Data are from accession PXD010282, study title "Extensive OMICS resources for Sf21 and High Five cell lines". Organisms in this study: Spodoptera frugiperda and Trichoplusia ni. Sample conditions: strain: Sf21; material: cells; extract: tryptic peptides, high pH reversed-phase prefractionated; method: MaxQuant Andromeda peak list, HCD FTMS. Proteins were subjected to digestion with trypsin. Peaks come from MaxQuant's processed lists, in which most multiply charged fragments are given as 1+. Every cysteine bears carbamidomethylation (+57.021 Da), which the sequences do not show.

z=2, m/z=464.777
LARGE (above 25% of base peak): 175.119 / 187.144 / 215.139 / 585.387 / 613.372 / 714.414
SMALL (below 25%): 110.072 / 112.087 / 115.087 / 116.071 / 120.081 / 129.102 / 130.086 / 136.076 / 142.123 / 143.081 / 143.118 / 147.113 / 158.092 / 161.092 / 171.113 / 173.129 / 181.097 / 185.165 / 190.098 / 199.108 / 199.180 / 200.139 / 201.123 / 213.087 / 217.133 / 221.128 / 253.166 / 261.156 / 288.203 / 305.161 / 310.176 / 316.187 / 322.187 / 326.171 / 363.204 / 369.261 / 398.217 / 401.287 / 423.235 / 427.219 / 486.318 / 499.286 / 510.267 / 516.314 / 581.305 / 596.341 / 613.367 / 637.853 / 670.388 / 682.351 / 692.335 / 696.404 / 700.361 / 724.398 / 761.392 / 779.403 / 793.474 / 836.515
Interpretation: TITPDLIR
Confidence: 99%
Mods: none | Elemental formula: C41H73N11O13 | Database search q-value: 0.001
Fragment matches: 112.087 (imm. R-NH3), 158.092 (y1-NH3), 171.113 (internal TP-CO), 175.119 (y1), 181.097 (internal TP-H2O), 187.144 (a2), 199.108 (internal TP), 213.087 (internal PD), 215.139 (b2), 288.203 (y2), 316.187 (b3), 326.171 (internal PDL), 401.287 (y3), 427.219 (internal ITPD), 499.286 (y4-NH3), 516.314 (y4), 596.341 (y5-NH3), 613.367 (y5), 696.404 (y6-H2O), 714.414 (y6)